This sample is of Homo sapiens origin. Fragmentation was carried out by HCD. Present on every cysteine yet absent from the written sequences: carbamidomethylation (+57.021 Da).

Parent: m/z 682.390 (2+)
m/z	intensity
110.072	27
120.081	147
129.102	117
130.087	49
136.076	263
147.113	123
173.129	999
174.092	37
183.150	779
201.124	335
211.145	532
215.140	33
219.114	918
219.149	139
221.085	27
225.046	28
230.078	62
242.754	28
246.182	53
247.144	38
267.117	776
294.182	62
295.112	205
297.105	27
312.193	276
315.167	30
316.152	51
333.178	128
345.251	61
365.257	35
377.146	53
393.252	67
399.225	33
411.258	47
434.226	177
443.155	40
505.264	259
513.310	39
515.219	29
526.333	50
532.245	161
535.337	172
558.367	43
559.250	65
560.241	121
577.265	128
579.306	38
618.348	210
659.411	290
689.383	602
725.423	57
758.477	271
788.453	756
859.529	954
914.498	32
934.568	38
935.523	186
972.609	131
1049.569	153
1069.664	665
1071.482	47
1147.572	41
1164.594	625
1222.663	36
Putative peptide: YMPLTVTNVVVK 99%
Mods: none | Share of listed intensity explained: 36% | Cleavages seen: 9 of 11 | Protein's organism: Homo sapiens
Fragment ions: 129.102 y1-H2O+ | 130.087 y1-NH3+ | 136.076 immonium Y | 147.113 y1+ | 246.182 y2+ | 267.117 a2+ | 294.182 int(PLT-H2O) | 295.112 b2+ | 312.193 int(PLT) | 315.167 int(VTN) | 345.251 y3+ | 411.258 int(PLTV) | 526.333 y10-H2O++ | 535.337 y10++ | 558.367 y5+ | 659.411 y6+ | 758.477 y7+ | 859.529 y8+ | 972.609 y9+ | 1069.664 y10+